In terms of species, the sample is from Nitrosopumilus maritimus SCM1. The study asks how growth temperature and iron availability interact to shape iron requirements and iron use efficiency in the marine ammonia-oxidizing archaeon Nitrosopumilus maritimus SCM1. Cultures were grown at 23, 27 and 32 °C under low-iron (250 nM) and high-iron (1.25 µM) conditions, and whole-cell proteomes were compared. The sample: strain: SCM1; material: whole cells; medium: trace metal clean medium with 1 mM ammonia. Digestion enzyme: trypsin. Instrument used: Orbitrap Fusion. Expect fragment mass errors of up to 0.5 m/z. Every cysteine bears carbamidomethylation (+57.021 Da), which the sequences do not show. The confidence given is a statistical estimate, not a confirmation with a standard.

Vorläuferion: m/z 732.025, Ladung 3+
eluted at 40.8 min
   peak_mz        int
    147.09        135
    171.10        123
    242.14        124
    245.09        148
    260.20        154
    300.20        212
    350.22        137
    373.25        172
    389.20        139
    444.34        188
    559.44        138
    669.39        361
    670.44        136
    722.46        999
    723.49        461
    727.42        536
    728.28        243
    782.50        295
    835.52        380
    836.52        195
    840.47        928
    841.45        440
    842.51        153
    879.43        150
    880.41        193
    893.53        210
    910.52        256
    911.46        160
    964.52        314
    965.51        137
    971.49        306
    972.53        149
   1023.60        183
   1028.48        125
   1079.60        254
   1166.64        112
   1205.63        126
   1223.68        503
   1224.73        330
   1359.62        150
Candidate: AAMSHTGALMGSDEIYDALLK
Match confidence: very high, 99%
Modifications: none | Formula: C94H152N24O32S2 | Calculated monoisotopic mass: 2193.0446 Da | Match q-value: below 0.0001 | Protein match: 4-hydroxybutyrate--CoA ligase [ADP-forming] (Nmar_0206, A9A1Y1) | Precursor neutral mass: 2193.053 Da
Interpreted peaks:
  722.46 y6
  840.47 b9
  727.42 b8
  1223.68 y11
  723.49 y6 M+1
  841.45 b9 M+1
  835.52 y7
  1224.73 y11 M+1
  964.52 y8
  971.49 b10
  1079.60 y9
  728.28 b8 M+1
  300.20 b6++
  836.52 y7 M+1
  444.34 y4
  373.25 y3
  260.20 y2
  1359.62 b14
  972.53 b10 M+1
  559.44 y5
  965.51 y8 M+1
  147.09 y1
  1205.63 y11-H2O
  1028.48 b11
  242.14 y2-H2O
  1166.64 y10